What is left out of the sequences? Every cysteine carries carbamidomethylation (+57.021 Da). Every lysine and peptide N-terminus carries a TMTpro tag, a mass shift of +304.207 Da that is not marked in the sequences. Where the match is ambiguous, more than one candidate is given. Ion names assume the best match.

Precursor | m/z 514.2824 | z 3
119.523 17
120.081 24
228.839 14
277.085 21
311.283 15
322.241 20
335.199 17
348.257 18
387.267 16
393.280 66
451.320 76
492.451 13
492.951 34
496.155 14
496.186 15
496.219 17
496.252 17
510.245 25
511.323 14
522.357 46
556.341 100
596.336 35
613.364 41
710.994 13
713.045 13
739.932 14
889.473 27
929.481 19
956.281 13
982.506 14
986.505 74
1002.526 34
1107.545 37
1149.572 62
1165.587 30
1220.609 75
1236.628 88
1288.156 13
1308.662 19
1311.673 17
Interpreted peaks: 451.320 y1 +K; 522.357 y2 +A; 335.199 y3^2 +M[Oxidation]; 1002.526 y6 +GFE; 1165.587 y7 +Y; 929.481 z5; 986.505 z6 +G; 1149.572 z7 +Y; 596.336 b3 +AYG; 393.280 c1 +A; 556.341 c2 +Y; 613.364 c3 +G; 889.473 c5 +FE; 1107.545 c7 +M[Oxidation]A; 348.257 a1; 511.323 a2; 492.951 precursor-64^3; 277.085 int EM[Oxidation]; 120.081 F immonium
Candidate: AYGFEM[Oxidation]AK, firm, 98%
Modifications: oxidation on M6
Molecular formula: C58[13C]14H111N11[15N]4O19S
Calculated monoisotopic mass: 1539.8252 Da
Bond coverage: 6 of 7
Organism: Homo sapiens

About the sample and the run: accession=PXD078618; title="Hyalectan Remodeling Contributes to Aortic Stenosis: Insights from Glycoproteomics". The material is from Homo sapiens. Sample details: material: aortic valve leaflet; extract: guanidine HCl extract, glycopeptide enriched (HILIC-Z); multiplexed groups: control valve, noncalcified and calcified regions of diseased valve, pooled reference. Digestion: trypsin. Mass spectrometer Orbitrap Ascend, fragmentation EThcD.